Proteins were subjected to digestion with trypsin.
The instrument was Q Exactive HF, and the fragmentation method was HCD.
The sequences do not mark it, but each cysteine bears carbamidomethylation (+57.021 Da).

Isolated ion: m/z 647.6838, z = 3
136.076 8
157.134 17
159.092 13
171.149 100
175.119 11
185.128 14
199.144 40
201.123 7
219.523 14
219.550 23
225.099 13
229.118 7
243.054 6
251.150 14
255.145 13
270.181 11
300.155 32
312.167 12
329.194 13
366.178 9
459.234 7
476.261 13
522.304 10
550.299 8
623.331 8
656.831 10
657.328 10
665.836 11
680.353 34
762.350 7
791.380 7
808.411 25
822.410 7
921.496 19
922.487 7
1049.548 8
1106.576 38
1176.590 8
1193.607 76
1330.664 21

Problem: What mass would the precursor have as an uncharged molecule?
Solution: Mass (neutral) 1940.030 Da, computed as (m/z − 1.00728) × 3.

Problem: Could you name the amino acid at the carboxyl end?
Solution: The residue is arginine (R).

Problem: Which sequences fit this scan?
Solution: VVAIDLHSGQIQGFFGPR (0.99)

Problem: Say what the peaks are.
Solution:
- y(1), 175.119
- y(3), 329.194
- y(4), 476.261
- y(5), 623.331
- y(5)^2+, 312.167
- y(6), 680.353
- y(7), 808.411
- y(8), 921.496
- y(9), 1049.548
- y(10), 1106.576
- y(11), 1193.607
- y(12), 1330.664
- y(12)^2+, 665.836
- b(2), 199.144
- b(3), 270.181
- y(2)-17, 255.145
- y(4)-17, 459.234
- y(7)-17, 791.380
- y(11)-17, 1176.590
- y(12)-18^2+, 656.831
- y(12)-17^2+, 657.328
- a(2), 171.149
- int AI-28, 157.134
- int AI, 185.128
- int ID-28, 201.123
- int HS, 225.099
- int ID, 229.118
- int LH, 251.150
- int AID, 300.155
- int DLH, 366.178

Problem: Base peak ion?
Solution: m/z 171.149 is assigned as a(2), that is, the first 2 residues (VV), charge 1+, minus CO.

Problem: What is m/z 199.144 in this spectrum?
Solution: The ion observed at m/z 199.144 is b(2). It represents the first 2 residues (VV), charge 1+.

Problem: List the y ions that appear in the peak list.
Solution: y1, y3, y4, y5, y6, y7, y8, y9, y10, y11 and y12.